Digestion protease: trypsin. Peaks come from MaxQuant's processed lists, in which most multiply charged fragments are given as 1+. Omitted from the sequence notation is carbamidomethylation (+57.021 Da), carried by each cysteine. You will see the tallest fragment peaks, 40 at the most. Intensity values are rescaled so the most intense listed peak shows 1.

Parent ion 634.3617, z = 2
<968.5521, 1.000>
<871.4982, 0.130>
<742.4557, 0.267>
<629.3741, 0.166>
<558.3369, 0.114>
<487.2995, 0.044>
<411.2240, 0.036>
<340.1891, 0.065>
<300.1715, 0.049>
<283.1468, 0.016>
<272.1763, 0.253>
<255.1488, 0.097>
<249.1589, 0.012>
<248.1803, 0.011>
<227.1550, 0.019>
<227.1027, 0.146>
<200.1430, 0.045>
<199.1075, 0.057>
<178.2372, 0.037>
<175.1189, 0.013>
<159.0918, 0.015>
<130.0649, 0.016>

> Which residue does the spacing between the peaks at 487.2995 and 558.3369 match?
Taking the difference yields 71.0374, in agreement with alanine (A), residue mass 71.0371.

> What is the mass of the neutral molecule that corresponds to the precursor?
1266.709 Da [(m/z − 1.00728) × 2].

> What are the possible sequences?
WLPELAAALQR
ID confidence: firm, 99%

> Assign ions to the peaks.
175.12: y_1
487.30: y_4
558.34: y_5
629.37: y_6
742.46: y_7
871.50: y_8
968.55: y_9
300.17: b_2
272.18: a_2
199.11: PE-CO internal
227.10: PE internal
340.19: LPE internal
411.22: PELA internal
159.09: immonium W

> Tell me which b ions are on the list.
b2.